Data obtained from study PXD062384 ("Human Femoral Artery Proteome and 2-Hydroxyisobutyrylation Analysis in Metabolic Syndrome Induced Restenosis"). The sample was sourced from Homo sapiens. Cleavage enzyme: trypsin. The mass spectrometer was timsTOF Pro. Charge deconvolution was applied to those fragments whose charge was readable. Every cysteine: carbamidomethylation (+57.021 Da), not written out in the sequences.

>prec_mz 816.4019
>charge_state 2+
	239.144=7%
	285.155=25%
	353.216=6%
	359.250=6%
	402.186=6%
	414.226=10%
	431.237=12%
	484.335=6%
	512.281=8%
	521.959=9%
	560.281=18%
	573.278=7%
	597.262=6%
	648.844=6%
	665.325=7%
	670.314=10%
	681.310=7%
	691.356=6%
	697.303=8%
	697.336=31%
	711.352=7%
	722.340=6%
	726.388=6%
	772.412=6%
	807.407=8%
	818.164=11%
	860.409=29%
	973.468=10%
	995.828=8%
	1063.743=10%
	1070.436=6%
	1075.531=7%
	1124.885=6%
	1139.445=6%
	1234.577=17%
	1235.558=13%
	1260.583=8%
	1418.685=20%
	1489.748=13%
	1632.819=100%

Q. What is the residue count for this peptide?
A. 15 residues in total.

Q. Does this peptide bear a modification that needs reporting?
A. No, nothing to report.

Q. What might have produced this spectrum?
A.
1. AAAALCTLYHEAGQR: 99%

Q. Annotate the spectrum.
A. 431.237 = y4+ | 560.281 = y5+ | 697.336 = y6+ | 860.409 = y7+ | 973.468 = y8+ | 1234.577 = y10+ | 1418.685 = y12+ | 1489.748 = y13+ | 285.155 = b4+ | 772.412 = b8+ | 665.325 = b13++ | 807.407 = prec-H2O++

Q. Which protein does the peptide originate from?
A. TNFAIP3-interacting protein 2 (TNIP2, Q8NFZ5), residues 16 to 30.

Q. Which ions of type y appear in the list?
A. y4, y5, y6, y7, y8, y10, y12 and y13.

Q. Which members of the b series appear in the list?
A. b4, b8 and b13.